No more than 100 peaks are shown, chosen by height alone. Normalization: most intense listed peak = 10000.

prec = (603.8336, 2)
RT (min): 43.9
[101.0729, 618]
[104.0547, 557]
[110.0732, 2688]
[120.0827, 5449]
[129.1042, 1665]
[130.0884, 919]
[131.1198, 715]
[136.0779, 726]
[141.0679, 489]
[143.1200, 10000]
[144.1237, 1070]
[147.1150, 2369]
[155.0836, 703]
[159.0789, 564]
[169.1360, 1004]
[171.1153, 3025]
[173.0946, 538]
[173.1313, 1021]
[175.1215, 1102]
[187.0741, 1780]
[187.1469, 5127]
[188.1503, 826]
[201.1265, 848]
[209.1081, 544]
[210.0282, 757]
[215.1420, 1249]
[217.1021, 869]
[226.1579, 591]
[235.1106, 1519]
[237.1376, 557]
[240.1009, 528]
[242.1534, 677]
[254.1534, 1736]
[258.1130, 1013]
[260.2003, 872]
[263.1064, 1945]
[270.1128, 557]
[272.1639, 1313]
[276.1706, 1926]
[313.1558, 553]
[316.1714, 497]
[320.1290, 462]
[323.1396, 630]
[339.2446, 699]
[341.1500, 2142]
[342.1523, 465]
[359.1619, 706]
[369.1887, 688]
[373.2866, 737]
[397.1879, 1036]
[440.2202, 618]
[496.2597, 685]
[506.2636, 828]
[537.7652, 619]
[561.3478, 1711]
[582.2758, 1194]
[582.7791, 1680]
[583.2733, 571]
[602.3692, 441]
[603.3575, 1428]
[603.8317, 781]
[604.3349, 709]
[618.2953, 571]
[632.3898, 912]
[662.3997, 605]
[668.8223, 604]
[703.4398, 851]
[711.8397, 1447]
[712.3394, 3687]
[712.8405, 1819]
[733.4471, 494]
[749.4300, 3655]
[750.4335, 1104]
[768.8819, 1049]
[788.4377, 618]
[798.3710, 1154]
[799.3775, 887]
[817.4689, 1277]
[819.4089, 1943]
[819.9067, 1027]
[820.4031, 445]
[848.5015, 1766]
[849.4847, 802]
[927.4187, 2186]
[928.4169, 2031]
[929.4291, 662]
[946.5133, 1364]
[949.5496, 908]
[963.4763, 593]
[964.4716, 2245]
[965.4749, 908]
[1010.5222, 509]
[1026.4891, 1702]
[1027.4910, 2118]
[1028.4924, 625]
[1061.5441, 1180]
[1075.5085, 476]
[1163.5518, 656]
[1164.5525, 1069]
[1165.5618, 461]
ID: ADATVSTPFAVK [high, 99%]
Mods: none
Elemental formula: C54H87N13O18
Bond coverage: 7 of 11
Measured neutral mass: 1205.653 Da
Residues the ladder does not order: A1-D2, P8-V11
Annotation: 120.0827: imm F | 749.4300: y7 | 147.1150: y1 | 341.1500: b4-H2O | 187.0741: b2 | 848.5015: y8 | 561.3478: y5 | 129.1042: y1-H2O | 750.4335: y7+i | 258.1130: b3 | 130.0884: y1-NH3 | 949.5496: y9 | 603.8317: p²⁺ | 604.3349: p²⁺+i | 359.1619: b4 | 440.2202: b5-H2O | 662.3997: y6 | 159.0789: a2 | 240.1009: b3-H2O | 316.1714: internal PFA | 342.1523: b4-H2O+i
Probable co-eluting peptide: GITISTAHVEYETETR (3+, m/z 602.98): 171.1153: b2 | 175.1215: y1 | 272.1639: b3 | 276.1706: y2 | 506.2636: y4 | 798.3710: y6 | 927.4187: y7 | 1026.4891: y8 | 1163.5518: y9

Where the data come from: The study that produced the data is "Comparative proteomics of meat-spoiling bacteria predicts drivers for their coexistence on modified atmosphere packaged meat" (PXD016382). Sample details: material: bacterial cells; medium: meat simulation medium; time: exponential growth phase. Enzyme: trypsin. MS/MS on Q Exactive HF-X, fragmentation by HCD.